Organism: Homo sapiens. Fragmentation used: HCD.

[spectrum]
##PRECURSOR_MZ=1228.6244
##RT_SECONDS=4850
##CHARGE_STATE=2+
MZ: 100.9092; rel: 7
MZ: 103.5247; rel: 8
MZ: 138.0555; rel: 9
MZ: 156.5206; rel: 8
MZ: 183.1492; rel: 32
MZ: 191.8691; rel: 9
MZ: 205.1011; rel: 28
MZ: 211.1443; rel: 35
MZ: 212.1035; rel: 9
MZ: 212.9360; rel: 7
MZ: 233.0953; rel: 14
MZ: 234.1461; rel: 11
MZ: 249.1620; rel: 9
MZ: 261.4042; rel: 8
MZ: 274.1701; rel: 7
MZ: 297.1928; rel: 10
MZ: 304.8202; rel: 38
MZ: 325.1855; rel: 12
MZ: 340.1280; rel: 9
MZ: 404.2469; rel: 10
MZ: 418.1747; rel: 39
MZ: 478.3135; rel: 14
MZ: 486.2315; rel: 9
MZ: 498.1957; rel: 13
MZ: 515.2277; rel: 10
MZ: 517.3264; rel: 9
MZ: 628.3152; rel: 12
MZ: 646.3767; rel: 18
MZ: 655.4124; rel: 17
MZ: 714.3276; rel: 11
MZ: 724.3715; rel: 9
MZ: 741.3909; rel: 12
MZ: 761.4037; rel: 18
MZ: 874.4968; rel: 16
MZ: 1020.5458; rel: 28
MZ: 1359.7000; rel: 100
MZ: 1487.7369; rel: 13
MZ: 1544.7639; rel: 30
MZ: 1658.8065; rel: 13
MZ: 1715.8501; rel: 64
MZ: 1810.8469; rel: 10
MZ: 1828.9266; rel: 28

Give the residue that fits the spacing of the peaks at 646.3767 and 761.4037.
The residue matching the gap of 115.0270 is aspartate (D), residue mass 115.0269.

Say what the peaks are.
y2+ +SK 234.1461, y4+ +GL 404.2469, y5+ +L 517.3264, y6+ +E 646.3767, y7+ +D 761.4037, y8+ +L 874.4968, y13+ 1359.7000, y15+ +GA 1487.7369, y16+ +G 1544.7639, y17+ +N 1658.8065, y18+ +G 1715.8501, y19+ +I 1828.9266, b2+ +TM 233.0953, b4+ +AN 418.1747, b5+ +P 515.2277, b6+ +I 628.3152, b7+ +I 741.3909, b19+ 1810.8469, b5-NH3+ 498.1957, b7-NH3+ 724.3715, a2+ 205.1011, internal PI-CO 183.1492, internal PI 211.1443, internal NP 212.1035, internal NPI 325.1855

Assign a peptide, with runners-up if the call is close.
TMANPIIGNGGAPDTTALDELGLSK
Reliability: 99%
Other possibilities: none

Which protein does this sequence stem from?
Carbamoyl-phosphate synthase [ammonia], mitochondrial (CPS1, P31327), residues 95 to 119.

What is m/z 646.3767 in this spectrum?
The identity of the m/z 646.3767 peak is y6+: the last 6 residues (ELGLSK), charge 1+.

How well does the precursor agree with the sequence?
+3.2 ppm, based on a calculated m/z of 1228.6205.